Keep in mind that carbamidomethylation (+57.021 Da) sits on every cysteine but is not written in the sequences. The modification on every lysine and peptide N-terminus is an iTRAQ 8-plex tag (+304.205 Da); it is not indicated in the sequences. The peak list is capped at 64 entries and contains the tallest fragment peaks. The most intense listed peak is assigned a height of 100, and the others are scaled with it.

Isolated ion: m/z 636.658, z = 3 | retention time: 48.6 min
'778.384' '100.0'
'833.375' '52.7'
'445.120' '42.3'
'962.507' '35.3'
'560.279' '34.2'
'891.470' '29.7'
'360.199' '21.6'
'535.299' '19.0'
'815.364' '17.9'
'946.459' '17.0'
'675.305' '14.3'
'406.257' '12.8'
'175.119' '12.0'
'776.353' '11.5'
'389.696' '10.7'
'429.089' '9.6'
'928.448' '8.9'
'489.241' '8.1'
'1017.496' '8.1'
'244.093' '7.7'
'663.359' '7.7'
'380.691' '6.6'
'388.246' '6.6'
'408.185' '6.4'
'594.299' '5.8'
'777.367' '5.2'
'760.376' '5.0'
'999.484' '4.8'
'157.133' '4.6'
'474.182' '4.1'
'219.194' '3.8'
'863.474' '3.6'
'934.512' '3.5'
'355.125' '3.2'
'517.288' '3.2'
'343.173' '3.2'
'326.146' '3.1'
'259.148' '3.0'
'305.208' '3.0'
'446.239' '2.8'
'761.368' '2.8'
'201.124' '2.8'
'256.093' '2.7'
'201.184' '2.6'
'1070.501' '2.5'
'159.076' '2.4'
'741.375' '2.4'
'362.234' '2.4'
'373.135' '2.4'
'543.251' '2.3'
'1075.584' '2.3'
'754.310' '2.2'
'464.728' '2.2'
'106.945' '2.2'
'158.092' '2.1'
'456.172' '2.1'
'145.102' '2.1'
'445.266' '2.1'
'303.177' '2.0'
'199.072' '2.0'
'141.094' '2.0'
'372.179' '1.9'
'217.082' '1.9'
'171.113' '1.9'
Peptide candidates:
* TEQDLALGTDAEGQR (99%)
Modified residues: only the fixed ones | Chemical formula: C71[13C]7H130N23[15N]O31 | Calculated monoisotopic mass: 1906.9539 Da | Explained intensity: 78% | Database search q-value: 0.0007 | Neutral mass: 1906.952 Da
Peak assignments: y1-17 158.092; internal GT 159.076; internal LG 171.113; y1 175.119; internal TD-18 199.072; internal TD 217.082; internal QD 244.093; y2 303.177; cleaved tag 305.208; y3-17 343.173; internal EQD-18 355.125; y3 360.199; internal EQD 373.135; b1 406.257; y8-18^2 408.185; y9-18^2 464.728; y4 489.241; b2-18 517.288; b2 535.299; y5-17 543.251; y5 560.279; b3 663.359; y6 675.305; b4-18 760.376; b4-17 761.368; y7 776.353; y7 isotope 777.367; b4 778.384; y8-18 815.364; y8 833.375; a5 863.474; b5 891.470; y9-18 928.448; a6 934.512; y9 946.459; b6 962.507; y10-18 999.484; y10 1017.496; b7 1075.584

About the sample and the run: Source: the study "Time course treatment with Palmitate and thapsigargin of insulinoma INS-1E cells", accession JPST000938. The sample derives from Rattus rattus. Conditions of this sample: material: INS-1E insulinoma cells; strain: INS-1E. Digest: trypsin. Fragmentation by HCD; spectra measured on LTQ Orbitrap Velos.